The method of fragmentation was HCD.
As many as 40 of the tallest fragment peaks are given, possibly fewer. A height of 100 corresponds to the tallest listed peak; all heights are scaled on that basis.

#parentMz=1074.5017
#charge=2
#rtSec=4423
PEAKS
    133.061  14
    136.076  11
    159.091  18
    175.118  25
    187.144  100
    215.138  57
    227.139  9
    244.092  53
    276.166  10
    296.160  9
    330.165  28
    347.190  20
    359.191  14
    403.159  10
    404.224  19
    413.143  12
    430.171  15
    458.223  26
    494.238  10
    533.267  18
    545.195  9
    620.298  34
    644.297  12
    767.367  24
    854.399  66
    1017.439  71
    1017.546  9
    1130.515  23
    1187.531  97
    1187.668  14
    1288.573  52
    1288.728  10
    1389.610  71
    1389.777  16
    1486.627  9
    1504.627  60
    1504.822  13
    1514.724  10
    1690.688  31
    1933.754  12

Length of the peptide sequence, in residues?
The peptide has 18 residues.

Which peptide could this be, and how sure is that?
TIDQWDTTGLYSFSEQTR, 0.99

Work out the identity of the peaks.
187.144,a2
854.399,y7
215.138,b2
620.298,y5
330.165,b3
458.223,b4
175.118,y1
767.367,y6
404.224,y3
159.091,Imm-W
533.267,y4
430.171,DQW internal
644.297,b5
136.076,Imm-Y
403.159,WDT internal
276.166,y2
545.195,DQWD internal